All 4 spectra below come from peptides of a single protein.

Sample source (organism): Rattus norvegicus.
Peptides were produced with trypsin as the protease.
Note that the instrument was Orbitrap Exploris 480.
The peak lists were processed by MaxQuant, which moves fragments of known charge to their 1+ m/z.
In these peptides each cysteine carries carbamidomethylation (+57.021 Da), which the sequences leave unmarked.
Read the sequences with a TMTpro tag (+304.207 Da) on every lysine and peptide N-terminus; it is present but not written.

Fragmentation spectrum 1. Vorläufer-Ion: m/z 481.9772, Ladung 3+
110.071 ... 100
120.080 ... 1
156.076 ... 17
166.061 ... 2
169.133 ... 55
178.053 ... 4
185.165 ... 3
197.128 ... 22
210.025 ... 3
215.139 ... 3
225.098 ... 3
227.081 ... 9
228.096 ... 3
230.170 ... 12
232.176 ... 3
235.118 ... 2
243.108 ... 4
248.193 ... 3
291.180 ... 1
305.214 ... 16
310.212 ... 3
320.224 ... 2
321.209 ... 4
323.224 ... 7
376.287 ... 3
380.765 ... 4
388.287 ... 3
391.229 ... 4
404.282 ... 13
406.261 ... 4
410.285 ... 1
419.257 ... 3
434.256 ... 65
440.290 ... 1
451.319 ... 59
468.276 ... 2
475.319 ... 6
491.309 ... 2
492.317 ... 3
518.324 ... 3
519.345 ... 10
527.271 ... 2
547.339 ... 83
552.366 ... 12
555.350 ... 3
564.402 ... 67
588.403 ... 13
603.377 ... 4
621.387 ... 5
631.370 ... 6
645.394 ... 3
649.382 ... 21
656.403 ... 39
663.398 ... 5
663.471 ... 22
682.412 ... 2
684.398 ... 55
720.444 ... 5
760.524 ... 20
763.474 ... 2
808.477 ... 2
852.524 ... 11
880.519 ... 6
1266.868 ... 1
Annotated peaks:
- y1, 451.32
- y2, 564.40
- y3, 663.47
- y4, 760.52
- y4(2+), 380.77
- b1, 434.26
- b2, 547.34
- b3, 684.40
- b4(2+), 391.23
- b5, 880.52
- a1, 406.26
- a2, 519.35
- a3, 656.40
- a5, 852.52
- int. PV-28, 169.13
- int. PV, 197.13
- int. HP, 235.12
- int. PVL, 310.21
- imm(H), 110.07
- cleaved tag, 305.21
First choice: ELHPVLK
Conf.: 98%

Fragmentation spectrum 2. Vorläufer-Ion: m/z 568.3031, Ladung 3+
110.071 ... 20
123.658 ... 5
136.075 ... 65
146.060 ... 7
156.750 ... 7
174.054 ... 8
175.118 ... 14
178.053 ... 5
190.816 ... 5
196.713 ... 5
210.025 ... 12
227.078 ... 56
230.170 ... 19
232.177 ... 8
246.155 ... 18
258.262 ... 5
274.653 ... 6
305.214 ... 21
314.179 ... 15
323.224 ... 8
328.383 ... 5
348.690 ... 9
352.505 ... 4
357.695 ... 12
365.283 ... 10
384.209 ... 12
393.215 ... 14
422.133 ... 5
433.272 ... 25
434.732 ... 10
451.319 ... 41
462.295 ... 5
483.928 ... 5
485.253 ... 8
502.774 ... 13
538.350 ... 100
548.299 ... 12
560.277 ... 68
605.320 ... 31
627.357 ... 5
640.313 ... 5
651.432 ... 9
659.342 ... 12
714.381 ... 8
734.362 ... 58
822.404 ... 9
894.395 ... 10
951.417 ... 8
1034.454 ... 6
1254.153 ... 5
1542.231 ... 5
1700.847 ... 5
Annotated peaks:
- y1, 451.32
- y2, 538.35
- y3, 651.43
- b1, 433.27
- b2, 548.30
- b3, 605.32
- b4, 734.36
- b5, 894.40
- b6, 951.42
- b7-18, 1034.45
- cleaved tag, 305.21
First choice: QDGECGTLSK
Conf.: 99%

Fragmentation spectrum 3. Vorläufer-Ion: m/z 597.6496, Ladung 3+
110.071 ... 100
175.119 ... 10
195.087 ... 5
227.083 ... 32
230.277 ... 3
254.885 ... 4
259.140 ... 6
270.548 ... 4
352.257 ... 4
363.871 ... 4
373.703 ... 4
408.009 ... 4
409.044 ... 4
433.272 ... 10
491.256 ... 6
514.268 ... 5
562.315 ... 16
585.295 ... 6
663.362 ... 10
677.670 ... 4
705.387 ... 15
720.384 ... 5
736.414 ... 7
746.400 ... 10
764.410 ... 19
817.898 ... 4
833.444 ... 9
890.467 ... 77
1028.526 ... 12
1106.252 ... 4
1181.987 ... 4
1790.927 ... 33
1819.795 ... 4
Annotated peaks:
- y1, 175.12
- y4, 491.26
- y6, 705.39
- y7, 833.44
- y8, 890.47
- y9(2+), 514.27
- b1, 433.27
- b2, 562.32
- b3, 663.36
- b4, 764.41
- y2-17, 259.14
- b4-18, 746.40
- b8-18(2+), 585.30
- a4, 736.41
- precursor, 1790.93
- int. HG, 195.09
- imm(H), 110.07
First choice: QETTHGQTINTTR
Conf.: 99%

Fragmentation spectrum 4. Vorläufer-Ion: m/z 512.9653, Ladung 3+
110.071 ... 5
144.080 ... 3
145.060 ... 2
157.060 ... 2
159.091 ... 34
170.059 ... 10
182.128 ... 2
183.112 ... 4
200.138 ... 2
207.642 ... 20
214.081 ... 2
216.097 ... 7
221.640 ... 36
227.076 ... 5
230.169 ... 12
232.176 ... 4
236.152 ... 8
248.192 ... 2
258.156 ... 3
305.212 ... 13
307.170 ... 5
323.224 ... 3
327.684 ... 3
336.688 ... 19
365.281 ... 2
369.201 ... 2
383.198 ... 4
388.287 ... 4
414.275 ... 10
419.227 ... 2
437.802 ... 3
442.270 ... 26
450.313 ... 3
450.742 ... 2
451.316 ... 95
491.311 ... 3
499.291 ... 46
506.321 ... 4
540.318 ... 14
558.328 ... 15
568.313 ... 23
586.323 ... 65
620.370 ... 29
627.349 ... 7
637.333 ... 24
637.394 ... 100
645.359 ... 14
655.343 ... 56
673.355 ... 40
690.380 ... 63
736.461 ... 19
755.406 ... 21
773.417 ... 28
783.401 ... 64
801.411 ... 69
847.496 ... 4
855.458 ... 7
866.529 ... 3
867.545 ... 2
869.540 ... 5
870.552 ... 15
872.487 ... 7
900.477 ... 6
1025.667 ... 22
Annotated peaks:
- y1, 451.32
- y2, 637.39
- y3, 736.46
- b1, 442.27
- b1(2+), 221.64
- b2, 499.29
- b3, 586.32
- b4, 673.36
- b5, 801.41
- b6, 900.48
- b6(2+), 450.74
- y2-17, 620.37
- y4-17, 847.50
- b3-18, 568.31
- b4-18, 655.34
- b5-18, 783.40
- a1, 414.28
- a3, 558.33
- a4, 645.36
- a5, 773.42
- a6, 872.49
- int. GS, 145.06
- int. SQ, 216.10
- imm(H), 110.07
- imm(W), 159.09
- cleaved tag, 305.21
First choice: HGSSQVWK
Conf.: 99%

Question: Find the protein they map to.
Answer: Filaggrin-2 (FLG2, Q5D862, Homo sapiens).